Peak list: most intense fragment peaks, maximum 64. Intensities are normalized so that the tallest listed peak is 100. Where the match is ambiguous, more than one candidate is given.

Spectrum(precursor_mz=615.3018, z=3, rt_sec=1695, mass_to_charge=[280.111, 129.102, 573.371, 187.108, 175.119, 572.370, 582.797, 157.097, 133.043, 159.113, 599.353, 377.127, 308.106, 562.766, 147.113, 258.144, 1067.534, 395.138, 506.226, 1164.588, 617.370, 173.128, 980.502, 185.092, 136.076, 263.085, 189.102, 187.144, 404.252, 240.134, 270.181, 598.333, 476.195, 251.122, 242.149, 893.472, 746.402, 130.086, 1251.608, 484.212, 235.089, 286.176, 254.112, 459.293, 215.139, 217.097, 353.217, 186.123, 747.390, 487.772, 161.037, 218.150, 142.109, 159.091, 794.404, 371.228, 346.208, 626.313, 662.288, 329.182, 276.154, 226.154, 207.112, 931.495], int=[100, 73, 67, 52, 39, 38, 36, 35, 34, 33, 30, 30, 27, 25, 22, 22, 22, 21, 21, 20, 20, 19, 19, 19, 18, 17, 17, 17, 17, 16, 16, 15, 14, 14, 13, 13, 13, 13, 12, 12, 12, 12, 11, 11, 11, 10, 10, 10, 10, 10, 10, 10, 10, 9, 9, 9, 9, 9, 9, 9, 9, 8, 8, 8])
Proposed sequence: C[+57.0215]FSVVSPSSFENVKEK 99%
Mods: carbamidomethylation on C1 | Formula: C81H126N20O27S | Theoretical neutral mass: 1842.8822 Da | Error: +0.7 ppm | From protein: Cell division control protein 42 homolog (CDC42, P60953) | Observed mass: 1842.884 Da | Stretches of unproven order: C1-F2, E11-V13
Ion assignments: 147.113 [y1+], 276.154 [y2+], 404.252 [y3+], 746.402 [y6+], 893.472 [y7+], 980.502 [y8+], 1067.534 [y9+], 1164.588 [y10+], 582.797 [y10++], 1251.608 [y11+], 626.313 [y11++], 308.106 [b2+], 395.138 [b3+], 129.102 [y1-H2O+], 130.086 [y1-NH3+], 258.144 [y2-H2O+], 599.353 [y5-H2O+], 377.127 [b3-H2O+], 476.195 [b4-H2O+], 133.043 [a1+], 280.111 [a2+], 286.176 [int SVV]

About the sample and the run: Sample source (organism): Homo sapiens. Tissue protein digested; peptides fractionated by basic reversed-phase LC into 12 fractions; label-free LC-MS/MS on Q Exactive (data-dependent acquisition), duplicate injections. Sample conditions: material: lung tissue; clinical group: lung squamous cell carcinoma tumor; method: label-free LC-MS/MS, Q Exactive, basic reversed-phase fractionation; fraction: bRPLC fraction 08. Fragmentation type: HCD.